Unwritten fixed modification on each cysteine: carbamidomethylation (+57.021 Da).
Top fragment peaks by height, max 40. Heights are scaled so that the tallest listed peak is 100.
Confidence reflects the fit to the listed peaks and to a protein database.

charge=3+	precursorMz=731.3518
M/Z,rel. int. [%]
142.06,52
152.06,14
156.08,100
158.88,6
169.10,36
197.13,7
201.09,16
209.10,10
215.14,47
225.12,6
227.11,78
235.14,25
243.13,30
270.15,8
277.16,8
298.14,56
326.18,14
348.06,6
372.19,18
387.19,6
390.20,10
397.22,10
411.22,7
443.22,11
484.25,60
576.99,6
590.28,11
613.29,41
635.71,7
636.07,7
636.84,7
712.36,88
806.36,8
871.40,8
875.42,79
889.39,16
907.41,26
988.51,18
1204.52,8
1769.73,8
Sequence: ELFAESETPAEIYVESAVAH
Reliability: 99%
Elemental formula: C98H146N22O35 | Error: +0.7 ppm | Intensity explained: 84% | Backbone bonds with an ion: 14 of 19 | Species: Caenorhabditis elegans | Precursor neutral mass: 2191.034 Da | Termini: one end was not made by the enzyme
Annotated peaks: y1 (156.08) | int(PA) (169.10) | int(AE) (201.09) | y2-H2O (209.10) | a2 (215.14) | b2-H2O (225.12) | y2 (227.11) | b2 (243.13) | int(TPA) (270.15) | int(IY) (277.16) | y6-H2O++ (298.14) | y3 (326.18) | b3-H2O (372.19) | int(VESA) (387.19) | b3 (390.20) | y4 (397.22) | int(PAEI) (411.22) | b4-H2O (443.22) | y5 (484.25) | b5 (590.28) | y6 (613.29) | y7 (712.36) | b7 (806.36) | y8 (875.42) | b8-H2O (889.39) | b8 (907.41) | y9 (988.51) | b11 (1204.52)

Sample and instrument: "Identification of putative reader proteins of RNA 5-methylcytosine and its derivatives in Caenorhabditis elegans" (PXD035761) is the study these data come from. organism=Caenorhabditis elegans. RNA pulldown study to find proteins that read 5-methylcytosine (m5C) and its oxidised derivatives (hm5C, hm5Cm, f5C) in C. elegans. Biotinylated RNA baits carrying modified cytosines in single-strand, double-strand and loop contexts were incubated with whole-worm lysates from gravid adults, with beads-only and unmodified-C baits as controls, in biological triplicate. Sample details: material: whole worm lysate, RNA bait pulldown; time: gravid adult; medium: NGM plates with E. coli HB101. The proteins underwent trypsin digestion. Instrument | Q Exactive. These are deconvoluted peaks, so an ion of higher charge, the precursor included, can appear at its 1+ m/z.